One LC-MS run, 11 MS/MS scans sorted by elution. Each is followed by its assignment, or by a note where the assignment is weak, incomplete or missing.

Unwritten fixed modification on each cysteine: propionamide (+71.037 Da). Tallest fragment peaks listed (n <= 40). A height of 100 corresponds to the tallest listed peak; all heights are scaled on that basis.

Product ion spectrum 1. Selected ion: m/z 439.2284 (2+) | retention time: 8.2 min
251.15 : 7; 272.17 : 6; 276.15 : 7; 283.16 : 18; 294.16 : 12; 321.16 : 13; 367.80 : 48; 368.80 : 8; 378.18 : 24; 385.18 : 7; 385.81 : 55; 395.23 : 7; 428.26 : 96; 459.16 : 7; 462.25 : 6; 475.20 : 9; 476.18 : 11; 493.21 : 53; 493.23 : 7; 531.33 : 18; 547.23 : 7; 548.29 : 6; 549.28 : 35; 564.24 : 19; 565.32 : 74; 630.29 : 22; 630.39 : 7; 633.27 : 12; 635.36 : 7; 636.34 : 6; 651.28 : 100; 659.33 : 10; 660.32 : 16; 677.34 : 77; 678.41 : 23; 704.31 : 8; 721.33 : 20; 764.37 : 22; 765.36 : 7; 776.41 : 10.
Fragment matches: nothing assigned
Assignment: unknown

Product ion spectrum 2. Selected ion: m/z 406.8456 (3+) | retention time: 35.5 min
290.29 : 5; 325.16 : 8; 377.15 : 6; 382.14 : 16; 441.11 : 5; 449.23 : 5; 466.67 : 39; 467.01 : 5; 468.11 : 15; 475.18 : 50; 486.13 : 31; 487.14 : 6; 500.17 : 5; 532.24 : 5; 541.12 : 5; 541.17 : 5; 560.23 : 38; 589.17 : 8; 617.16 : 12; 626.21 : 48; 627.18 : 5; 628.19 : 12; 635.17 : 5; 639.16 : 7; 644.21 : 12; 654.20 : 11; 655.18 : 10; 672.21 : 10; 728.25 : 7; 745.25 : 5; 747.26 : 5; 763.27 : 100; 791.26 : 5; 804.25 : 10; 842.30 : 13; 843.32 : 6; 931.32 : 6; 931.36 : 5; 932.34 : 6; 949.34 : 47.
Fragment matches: nothing assigned
Assignment: no confident match

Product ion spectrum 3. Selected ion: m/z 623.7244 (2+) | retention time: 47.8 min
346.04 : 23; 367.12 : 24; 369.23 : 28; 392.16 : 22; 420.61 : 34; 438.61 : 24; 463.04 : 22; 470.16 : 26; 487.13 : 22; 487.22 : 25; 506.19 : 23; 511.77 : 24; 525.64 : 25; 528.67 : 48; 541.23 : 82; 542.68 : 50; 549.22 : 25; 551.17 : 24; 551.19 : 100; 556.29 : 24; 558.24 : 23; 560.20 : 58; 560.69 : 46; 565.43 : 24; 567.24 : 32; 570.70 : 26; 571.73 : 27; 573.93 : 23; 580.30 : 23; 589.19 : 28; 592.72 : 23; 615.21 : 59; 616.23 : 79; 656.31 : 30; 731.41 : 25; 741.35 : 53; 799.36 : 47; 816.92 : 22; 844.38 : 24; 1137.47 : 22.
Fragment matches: nothing assigned
Assignment: no confident match

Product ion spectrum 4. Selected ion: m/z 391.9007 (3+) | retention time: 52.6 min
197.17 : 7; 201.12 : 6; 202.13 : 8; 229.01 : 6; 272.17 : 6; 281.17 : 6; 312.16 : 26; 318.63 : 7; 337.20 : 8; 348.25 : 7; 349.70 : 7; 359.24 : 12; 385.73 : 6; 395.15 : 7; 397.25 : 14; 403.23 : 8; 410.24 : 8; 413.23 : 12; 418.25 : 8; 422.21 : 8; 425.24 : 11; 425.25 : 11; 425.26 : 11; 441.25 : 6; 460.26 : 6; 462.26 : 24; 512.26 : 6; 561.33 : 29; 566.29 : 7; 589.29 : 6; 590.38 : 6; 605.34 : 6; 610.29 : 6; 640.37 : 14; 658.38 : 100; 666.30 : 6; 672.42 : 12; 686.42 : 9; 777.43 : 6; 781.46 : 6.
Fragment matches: nothing assigned
Assignment: none found

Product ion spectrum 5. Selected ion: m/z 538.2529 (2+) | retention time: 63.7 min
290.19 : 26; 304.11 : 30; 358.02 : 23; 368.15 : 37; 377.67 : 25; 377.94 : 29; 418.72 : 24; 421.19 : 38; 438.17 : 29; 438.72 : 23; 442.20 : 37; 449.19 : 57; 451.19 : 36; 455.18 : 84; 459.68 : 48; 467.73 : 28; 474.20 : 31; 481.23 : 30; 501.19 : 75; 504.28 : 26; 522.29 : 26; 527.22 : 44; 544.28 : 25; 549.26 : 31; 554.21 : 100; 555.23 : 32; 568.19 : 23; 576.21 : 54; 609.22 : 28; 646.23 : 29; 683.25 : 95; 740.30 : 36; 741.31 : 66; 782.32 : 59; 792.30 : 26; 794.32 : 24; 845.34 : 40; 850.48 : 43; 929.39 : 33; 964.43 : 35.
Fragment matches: nothing assigned
Assignment: unidentified

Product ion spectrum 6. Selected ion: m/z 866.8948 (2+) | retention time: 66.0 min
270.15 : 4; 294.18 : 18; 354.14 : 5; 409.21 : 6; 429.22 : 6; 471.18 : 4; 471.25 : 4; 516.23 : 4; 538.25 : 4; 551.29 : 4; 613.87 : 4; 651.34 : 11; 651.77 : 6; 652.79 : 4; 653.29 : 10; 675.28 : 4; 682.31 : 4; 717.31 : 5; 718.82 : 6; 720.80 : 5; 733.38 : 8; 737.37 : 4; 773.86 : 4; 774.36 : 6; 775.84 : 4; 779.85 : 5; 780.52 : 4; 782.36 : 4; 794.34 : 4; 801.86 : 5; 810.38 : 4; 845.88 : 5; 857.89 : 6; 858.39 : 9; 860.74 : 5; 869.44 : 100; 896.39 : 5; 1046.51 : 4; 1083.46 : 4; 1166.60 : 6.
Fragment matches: nothing assigned
Assignment: unidentified

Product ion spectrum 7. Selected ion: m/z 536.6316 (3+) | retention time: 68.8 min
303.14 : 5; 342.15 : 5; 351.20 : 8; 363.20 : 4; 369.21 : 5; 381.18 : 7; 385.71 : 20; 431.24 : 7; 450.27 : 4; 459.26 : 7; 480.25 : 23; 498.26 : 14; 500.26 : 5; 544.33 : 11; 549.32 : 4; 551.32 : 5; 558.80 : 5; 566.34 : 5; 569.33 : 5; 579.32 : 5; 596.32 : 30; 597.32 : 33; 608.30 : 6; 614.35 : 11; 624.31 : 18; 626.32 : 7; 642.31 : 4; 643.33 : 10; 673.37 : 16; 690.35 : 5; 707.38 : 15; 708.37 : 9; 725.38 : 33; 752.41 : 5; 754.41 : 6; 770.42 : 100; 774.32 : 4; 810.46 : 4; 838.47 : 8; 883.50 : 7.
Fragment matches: 725.38: y6+, 363.20: y6++, 838.47: y7+, 770.42: b7+, 385.71: b7++, 883.50: b8+, 752.41: b7-H2O+
Assignment: RLSIEGNIGLHCPK
Chance of being right: 50%

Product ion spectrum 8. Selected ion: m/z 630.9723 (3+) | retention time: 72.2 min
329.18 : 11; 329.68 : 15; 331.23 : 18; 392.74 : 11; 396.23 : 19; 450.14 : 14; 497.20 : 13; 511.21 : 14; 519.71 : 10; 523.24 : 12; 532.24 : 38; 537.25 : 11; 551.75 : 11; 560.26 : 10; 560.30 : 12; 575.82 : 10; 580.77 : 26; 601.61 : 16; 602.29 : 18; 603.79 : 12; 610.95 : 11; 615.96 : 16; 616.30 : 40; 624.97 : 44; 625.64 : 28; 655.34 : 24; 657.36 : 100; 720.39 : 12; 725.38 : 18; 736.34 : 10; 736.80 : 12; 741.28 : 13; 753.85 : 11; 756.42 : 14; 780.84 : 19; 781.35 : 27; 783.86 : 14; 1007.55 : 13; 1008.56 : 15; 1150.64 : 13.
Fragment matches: nothing assigned
Assignment: unknown

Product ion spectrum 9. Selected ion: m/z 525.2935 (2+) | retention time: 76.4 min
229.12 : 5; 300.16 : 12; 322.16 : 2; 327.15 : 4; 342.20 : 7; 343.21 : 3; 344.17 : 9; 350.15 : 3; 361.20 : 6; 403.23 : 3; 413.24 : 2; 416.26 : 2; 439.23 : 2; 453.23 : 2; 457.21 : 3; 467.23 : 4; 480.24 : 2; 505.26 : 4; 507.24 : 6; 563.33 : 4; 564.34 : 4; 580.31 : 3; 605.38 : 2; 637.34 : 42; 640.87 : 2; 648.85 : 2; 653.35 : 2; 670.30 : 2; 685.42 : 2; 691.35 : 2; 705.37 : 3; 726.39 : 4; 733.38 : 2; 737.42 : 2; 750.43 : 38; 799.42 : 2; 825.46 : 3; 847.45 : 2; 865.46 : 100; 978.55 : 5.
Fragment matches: 361.20: y2+, 637.34: y4+, 750.43: y5+, 865.46: y6+, 978.55: y7+, 300.16: b3+, 413.24: b4+, 344.17: y2-NH3+, 507.24: y3-NH3+, 847.45: y6-H2O+, 229.12: int(ID), 322.16: int(YW-CO), 342.20: int(IDL), 350.15: int(YW), 505.26: int(DLLY)
Assignment: AIDLLYWR
Chance of being right: 90%

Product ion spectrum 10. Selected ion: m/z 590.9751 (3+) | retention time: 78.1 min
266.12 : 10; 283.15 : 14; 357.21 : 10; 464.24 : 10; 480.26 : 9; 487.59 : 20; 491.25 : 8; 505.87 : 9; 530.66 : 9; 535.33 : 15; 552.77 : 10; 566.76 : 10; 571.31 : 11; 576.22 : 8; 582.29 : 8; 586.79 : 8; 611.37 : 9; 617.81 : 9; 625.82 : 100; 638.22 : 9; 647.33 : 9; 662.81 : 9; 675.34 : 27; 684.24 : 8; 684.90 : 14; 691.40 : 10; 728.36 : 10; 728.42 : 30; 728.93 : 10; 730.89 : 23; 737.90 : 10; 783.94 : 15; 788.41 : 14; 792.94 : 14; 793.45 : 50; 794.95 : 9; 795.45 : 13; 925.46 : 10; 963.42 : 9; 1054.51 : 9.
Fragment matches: 675.34: y5+, 788.41: y6+, 925.46: y7+, 1054.51: y8+, 625.82: y10++, 730.89: y12++, 487.59: y12+++, 283.15: a2+
Assignment: YFPIPVEHLEEEIR
Chance of being right: 90%

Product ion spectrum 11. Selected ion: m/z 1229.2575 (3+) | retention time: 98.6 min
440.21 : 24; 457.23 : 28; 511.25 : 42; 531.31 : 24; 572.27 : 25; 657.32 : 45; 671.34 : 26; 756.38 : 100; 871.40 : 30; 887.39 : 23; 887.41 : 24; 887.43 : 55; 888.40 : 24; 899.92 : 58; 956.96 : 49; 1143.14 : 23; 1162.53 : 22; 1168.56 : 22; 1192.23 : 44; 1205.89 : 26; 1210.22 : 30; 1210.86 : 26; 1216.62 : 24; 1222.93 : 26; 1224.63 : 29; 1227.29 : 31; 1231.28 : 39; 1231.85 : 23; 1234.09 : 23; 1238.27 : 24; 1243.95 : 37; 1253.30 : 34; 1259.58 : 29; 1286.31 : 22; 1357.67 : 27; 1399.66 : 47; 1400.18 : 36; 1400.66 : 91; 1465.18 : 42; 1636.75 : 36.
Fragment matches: nothing assigned
Assignment: unknown

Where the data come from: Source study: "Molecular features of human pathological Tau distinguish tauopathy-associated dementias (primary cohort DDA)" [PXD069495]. organism=Homo sapiens. Proteolysis was carried out with trypsin. Instrument = timsTOF Pro.